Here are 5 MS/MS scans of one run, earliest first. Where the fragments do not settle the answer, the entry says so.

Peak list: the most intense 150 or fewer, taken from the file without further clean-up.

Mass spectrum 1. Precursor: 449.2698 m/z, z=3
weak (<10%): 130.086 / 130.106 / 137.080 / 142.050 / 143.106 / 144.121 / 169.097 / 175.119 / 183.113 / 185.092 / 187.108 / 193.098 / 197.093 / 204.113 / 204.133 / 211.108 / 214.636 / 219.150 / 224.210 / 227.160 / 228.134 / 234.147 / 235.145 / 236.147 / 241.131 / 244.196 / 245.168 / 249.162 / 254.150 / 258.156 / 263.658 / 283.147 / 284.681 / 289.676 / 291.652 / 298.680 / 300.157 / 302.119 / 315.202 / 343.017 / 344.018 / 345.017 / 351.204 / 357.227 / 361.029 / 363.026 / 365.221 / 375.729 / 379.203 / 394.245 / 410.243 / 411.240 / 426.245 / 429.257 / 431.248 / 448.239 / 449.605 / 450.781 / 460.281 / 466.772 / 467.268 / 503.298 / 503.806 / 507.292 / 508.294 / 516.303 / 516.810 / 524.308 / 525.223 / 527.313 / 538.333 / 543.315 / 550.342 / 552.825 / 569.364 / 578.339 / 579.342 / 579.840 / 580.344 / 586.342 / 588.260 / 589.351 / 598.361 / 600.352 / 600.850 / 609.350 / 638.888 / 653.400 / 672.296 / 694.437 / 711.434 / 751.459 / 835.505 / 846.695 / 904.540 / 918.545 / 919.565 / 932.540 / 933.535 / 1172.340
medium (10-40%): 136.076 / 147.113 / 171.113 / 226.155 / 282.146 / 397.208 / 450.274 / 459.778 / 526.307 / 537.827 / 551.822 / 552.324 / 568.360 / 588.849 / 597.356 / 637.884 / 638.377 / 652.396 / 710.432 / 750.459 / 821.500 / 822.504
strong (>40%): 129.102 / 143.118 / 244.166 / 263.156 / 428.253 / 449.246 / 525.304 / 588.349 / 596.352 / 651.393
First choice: unknown

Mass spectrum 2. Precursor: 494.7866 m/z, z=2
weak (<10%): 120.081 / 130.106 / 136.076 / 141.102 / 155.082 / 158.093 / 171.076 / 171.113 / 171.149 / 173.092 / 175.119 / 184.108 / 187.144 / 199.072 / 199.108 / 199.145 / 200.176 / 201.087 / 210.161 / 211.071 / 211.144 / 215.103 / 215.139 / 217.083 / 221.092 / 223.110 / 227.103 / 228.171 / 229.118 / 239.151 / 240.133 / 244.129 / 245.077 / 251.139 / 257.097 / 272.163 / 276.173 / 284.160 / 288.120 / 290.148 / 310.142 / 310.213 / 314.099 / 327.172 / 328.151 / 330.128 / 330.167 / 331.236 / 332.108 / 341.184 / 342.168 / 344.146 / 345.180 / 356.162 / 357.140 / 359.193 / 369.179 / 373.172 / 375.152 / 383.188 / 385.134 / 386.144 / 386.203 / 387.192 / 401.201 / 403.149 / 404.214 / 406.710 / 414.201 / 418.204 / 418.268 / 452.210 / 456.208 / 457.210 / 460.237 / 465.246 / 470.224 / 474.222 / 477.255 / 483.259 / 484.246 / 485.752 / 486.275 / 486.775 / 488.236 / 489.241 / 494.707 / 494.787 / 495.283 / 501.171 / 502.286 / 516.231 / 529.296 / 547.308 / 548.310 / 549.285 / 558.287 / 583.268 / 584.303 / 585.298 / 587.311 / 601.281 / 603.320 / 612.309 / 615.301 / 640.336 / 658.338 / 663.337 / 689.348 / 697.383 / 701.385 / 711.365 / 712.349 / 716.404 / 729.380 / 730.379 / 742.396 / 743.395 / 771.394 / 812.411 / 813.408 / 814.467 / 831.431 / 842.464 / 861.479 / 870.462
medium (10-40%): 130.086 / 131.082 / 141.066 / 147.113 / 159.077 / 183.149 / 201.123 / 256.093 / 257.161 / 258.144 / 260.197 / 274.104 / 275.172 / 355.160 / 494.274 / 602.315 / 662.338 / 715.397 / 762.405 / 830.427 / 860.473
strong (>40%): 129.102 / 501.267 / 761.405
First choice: KDT(fo)ITAAIK
Assignment confidence: 30%
Competing matches: KDTIT(fo)AAIK, 10%; another sequence or form, 60%
Explained peaks, taking the likeliest candidate: 129.102 [y1-H2O], 130.086 [y1-NH3], 130.106 [y1-H2O isotope], 147.113 [y1], 227.103 [b2-NH3], 244.129 [b2], 260.197 [y2], 331.236 [y3], 345.180 [a3], 355.160 [b3-H2O], 356.162 [b3-H2O isotope], 373.172 [b3], 486.275 [precursor-NH3++], 486.775 [precursor-NH3++ isotope], 494.787 [precursor++], 587.311 [b5], 640.336 [b6-H2O], 658.338 [b6], 701.385 [a7], 711.365 [b7-H2O], 712.349 [b7-NH3], 729.380 [b7], 730.379 [b7 isotope], 814.467 [a8], 842.464 [b8], 860.473 [y8], 861.479 [y8 isotope]

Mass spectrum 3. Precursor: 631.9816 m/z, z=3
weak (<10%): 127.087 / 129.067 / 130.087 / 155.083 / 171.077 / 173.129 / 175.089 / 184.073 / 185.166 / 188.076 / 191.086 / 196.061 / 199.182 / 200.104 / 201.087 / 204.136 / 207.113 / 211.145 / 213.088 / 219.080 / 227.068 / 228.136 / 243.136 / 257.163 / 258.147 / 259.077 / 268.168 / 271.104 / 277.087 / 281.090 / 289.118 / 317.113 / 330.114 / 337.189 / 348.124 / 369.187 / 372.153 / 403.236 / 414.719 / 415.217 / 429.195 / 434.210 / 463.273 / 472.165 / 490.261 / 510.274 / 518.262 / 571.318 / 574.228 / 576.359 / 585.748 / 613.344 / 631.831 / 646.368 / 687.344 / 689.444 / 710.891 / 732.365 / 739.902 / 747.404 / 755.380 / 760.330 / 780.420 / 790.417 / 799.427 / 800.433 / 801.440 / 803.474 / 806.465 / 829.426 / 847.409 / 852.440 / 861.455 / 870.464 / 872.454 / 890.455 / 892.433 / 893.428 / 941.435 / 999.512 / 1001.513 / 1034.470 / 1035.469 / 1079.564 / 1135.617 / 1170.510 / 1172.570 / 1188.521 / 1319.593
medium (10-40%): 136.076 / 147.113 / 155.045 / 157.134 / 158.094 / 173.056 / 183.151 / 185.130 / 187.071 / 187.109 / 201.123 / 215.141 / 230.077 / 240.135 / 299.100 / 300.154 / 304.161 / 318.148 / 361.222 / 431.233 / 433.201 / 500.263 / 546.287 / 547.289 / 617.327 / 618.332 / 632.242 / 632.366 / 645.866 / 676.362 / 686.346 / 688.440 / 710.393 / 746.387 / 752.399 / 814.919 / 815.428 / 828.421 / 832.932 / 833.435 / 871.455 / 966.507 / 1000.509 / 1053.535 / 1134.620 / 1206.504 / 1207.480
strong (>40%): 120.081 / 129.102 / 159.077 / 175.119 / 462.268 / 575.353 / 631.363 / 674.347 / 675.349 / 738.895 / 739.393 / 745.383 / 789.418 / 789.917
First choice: (fo)-SGGSTGERPFSDIITSVR
Assignment confidence: 85%
Competing matches: another sequence or form, 15%
Modifications: formylation on the N-terminus
Matched intensity: 43%
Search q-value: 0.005
Explained peaks: 120.081 [Imm-F], 155.045 [b2-H2O], 158.094 [y1-NH3], 159.077 [int. TG], 173.056 [b2], 175.119 [y1], 187.071 [int. GE], 187.109 [int. SV], 188.076 [int. GE isotope], 215.141 [int. IT], 230.077 [b3], 257.163 [y2-NH3], 289.118 [a4], 299.100 [b4-H2O], 317.113 [b4], 361.222 [y3], 372.153 [b8-NH3++], 429.195 [b9++], 462.268 [y4], 463.273 [y4 isotope], 510.274 [y9-H2O++], 575.353 [y5], 576.359 [y5 isotope], 645.866 [y11++], 646.368 [y11++ isotope], 688.440 [y6], 689.444 [y6 isotope], 710.393 [y12++], 710.891 [y12++ isotope], 738.895 [y13++], 739.393 [y13++ isotope], 739.902 [y13++ 2nd isotope], 760.330 [b8], 780.420 [y14-H2O++], 789.418 [y14++], 789.917 [y14++ isotope], 790.417 [y14++ 2nd isotope], 803.474 [y7], 832.932 [y15++], 833.435 [y15++ isotope], 852.440 [y16-H2O++], 861.455 [y16++], 1134.620 [y10], 1135.617 [y10 isotope], 1206.504 [b12], 1319.593 [b13]

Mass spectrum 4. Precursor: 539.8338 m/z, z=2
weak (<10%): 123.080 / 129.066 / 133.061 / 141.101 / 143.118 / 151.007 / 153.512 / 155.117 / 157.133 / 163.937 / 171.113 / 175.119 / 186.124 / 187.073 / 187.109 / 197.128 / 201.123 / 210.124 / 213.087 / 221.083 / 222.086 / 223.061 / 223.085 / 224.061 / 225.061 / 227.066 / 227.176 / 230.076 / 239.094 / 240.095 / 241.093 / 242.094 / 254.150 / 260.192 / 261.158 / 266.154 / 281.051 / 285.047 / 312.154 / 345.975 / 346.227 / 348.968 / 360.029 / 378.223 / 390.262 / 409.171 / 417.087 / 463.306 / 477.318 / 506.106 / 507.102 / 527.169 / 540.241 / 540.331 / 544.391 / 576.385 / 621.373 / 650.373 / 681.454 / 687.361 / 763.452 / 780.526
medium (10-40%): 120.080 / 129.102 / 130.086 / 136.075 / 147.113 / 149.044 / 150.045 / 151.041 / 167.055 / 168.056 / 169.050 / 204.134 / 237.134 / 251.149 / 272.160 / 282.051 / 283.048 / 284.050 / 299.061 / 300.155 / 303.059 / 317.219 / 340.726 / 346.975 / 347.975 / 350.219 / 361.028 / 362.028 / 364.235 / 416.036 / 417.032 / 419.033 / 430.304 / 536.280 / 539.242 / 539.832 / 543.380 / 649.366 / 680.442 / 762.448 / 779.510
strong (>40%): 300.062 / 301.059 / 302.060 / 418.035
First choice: (fo)-TGIVHLLIGK
Assignment confidence: 85%
Competing matches: another sequence or form, 15%
Modifications: formylation on the N-terminus
Matched intensity: 31%
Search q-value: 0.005
Explained peaks: 129.102 [y1-H2O], 130.086 [y1-NH3], 147.113 [y1], 186.124 [y2-H2O], 187.073 [b2], 187.109 [y2-NH3], 204.134 [y2], 272.160 [a3], 300.155 [b3], 317.219 [y3], 340.726 [y6++], 350.219 [int. IVH], 364.235 [int. HLL], 390.262 [y7++], 430.304 [y4], 477.318 [int. HLLI], 536.280 [b5], 539.832 [precursor++], 540.331 [precursor++ isotope], 543.380 [y5], 621.373 [a6], 649.366 [b6], 650.373 [b6 isotope], 680.442 [y6], 762.448 [b7], 763.452 [b7 isotope], 779.510 [y7]

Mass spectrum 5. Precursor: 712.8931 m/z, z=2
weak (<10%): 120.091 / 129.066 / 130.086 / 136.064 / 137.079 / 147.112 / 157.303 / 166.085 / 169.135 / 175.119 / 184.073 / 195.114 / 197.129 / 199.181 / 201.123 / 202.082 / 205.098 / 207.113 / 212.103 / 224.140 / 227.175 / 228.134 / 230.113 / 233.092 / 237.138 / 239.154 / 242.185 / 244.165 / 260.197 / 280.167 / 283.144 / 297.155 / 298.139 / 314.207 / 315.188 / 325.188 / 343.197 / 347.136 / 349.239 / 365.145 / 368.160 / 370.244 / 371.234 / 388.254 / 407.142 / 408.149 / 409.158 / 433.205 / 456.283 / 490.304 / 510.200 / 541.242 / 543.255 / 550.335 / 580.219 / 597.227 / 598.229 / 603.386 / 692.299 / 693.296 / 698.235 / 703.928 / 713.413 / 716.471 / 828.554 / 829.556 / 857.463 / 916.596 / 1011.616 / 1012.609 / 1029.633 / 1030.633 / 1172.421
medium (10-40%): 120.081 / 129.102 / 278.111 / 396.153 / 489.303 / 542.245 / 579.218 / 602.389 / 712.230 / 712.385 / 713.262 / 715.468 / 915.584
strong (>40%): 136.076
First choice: (fo)-GFYNSLLLTQLK
Assignment confidence: 90%
Modifications: formylation on the N-terminus
Matched intensity: 70%
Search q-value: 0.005
Explained peaks: 120.081 [Imm-F], 129.102 [y1-H2O], 130.086 [y1-NH3], 136.076 [Imm-Y], 137.079 [Imm-Y isotope], 147.112 [y1], 184.073 [int. NS-H2O], 199.181 [int. LL-CO], 201.123 [int. SL], 202.082 [int. NS], 205.098 [a2], 212.103 [int. TQ-H2O], 227.175 [int. LL], 230.113 [int. TQ], 233.092 [b2], 242.185 [y2-H2O], 260.197 [y2], 278.111 [int. YN], 314.207 [int. SLL], 325.188 [int. LTQ-H2O], 343.197 [int. LTQ], 347.136 [int. YNS-H2O], 365.145 [int. YNS], 368.160 [a3], 370.244 [y3-H2O], 388.254 [y3], 396.153 [b3], 456.283 [int. LLTQ], 489.303 [y4], 490.304 [y4 isotope], 510.200 [b4], 579.218 [b5-H2O], 580.219 [b5-H2O isotope], 597.227 [b5], 598.229 [b5 isotope], 602.389 [y5], 692.299 [b6-H2O], 693.296 [b6-H2O isotope], 715.468 [y6], 716.471 [y6 isotope], 828.554 [y7], 829.556 [y7 isotope], 915.584 [y8], 1011.616 [y9-H2O], 1012.609 [y9-NH3], 1029.633 [y9], 1030.633 [y9 isotope]

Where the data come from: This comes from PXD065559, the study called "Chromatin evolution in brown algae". Conditions of this sample: organism: Undaria pinnatifida; medium: Provasoli enriched seawater; extract: acid-extracted histones, in-gel trypsin digest; method: Orbitrap Astral, data-dependent acquisition. Cleaved with trypsin. Precursor fragmentation: HCD.